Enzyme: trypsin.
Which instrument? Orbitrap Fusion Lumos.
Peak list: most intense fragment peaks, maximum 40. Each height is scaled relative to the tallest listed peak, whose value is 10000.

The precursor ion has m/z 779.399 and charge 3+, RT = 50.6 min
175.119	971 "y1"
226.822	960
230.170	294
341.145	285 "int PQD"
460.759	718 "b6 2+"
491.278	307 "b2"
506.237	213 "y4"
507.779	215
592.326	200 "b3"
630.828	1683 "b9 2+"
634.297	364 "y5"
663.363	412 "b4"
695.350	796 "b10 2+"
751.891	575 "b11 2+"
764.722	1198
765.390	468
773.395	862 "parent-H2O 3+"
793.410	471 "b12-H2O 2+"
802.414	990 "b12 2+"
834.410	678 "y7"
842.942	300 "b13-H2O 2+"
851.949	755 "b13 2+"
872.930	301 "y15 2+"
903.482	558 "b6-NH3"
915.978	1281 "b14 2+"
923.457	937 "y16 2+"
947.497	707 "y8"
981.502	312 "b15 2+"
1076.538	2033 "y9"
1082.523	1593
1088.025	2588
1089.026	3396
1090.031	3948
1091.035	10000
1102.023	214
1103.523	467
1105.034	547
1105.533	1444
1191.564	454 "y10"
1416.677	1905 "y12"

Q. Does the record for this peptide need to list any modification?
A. Yes. Mods: a TMTpro tag on the N-terminus.

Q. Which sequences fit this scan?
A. [TMTpro]-GETATRPQDEITVQMAER
Probability correct: 0.99

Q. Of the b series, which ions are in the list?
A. b2, b3, b4, b6, b9, b10, b11, b12, b13, b14 and b15.

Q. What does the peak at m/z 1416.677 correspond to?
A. The peak at m/z 1416.677 belongs to y12, i.e. the last 12 residues (PQDEITVQMAER), charge 1+.

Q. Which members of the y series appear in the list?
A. y1, y4, y5, y7, y8, y9, y10, y12, y15 and y16.

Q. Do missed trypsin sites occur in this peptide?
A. Missed sites: 0.